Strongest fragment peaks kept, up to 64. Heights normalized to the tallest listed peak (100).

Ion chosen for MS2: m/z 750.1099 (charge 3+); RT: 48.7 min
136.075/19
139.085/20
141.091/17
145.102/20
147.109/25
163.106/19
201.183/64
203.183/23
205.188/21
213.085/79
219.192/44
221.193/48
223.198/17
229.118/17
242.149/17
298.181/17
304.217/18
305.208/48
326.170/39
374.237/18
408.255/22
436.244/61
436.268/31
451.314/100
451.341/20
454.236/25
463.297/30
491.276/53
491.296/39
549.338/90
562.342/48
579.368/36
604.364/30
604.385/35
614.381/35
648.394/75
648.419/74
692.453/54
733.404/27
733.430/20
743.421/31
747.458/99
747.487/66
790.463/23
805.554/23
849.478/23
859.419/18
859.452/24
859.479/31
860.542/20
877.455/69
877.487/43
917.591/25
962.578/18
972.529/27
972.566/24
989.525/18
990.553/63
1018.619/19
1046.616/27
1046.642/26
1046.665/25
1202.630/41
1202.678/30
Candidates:
1. [+304.2054]-WIEGSLPDIQLLQK[+304.2054] (secure)
Mods: an iTRAQ 8-plex tag on the N-terminus and an iTRAQ 8-plex tag on K14
Chemical formula: C90[13C]14H170N24[15N]2O28
Error: -0.4 ppm
Share of listed intensity explained: 28%
Backbone bonds with an ion: 10 of 13
Source protein: Multimerin 1 (MMRN1, A0ABI7XW06)
Protein positions: 932-945
Order not fixed by the main ion series: G4-S5, P7-D8, I9-Q10
Fragment assignments:
int. LPD 326.170
y1+ 451.314
a1+ 463.297
b1+ 491.296
y2-NH3+ 562.342
y2+ 579.368
b2+ 604.385
y3+ 692.453
b3+ 733.430
y4+ 805.554
a5+ 849.478
b5-H2O+ 859.452
b5+ 877.487
b6-H2O+ 972.529
b6+ 990.553
b8+ 1202.630

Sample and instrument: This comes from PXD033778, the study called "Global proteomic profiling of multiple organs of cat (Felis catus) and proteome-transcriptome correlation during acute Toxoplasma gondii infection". Species of origin: Felis catus. Sample details: time: 7 days post-infection. The peptides come from proteins digested with trypsin. Acquired on TripleTOF 5600.